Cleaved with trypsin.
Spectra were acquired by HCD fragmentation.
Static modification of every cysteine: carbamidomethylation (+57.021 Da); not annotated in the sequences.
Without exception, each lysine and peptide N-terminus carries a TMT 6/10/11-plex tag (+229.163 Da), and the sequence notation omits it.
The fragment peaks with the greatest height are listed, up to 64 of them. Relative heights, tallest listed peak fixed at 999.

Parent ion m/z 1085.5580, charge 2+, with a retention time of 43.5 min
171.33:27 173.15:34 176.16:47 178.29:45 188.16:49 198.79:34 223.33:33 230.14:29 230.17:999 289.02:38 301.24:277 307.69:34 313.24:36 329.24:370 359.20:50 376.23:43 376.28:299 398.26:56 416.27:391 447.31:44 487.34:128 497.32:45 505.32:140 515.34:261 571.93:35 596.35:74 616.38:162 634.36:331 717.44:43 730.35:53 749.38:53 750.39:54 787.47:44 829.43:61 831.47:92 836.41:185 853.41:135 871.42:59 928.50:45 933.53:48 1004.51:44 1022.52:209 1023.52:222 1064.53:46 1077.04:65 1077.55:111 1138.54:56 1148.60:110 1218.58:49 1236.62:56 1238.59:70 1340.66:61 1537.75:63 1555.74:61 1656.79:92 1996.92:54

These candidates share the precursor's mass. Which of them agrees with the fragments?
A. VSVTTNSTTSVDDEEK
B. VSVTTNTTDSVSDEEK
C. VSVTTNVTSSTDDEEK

Best fit: B

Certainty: 99%
Interpreted peaks: 230.17 (intact tag), 301.24 (a(1)), 329.24 (b(1)), 376.28 (y(1)), 398.26 (b(2)-H2O), 416.27 (b(2)), 487.34 (a(3)), 497.32 (b(3)-H2O), 505.32 (y(2)), 515.34 (b(3)), 634.36 (y(3)), 717.44 (b(5)), 749.38 (y(4)), 831.47 (b(6)), 836.41 (y(5)), 1004.51 (y(7)-H2O), 1022.52 (y(7)), 1023.52 (y(7)+i), 1077.04 (prec-NH3^2), 1077.55 (prec-NH3^2+i), 1148.60 (b(9)), 1238.59 (y(9))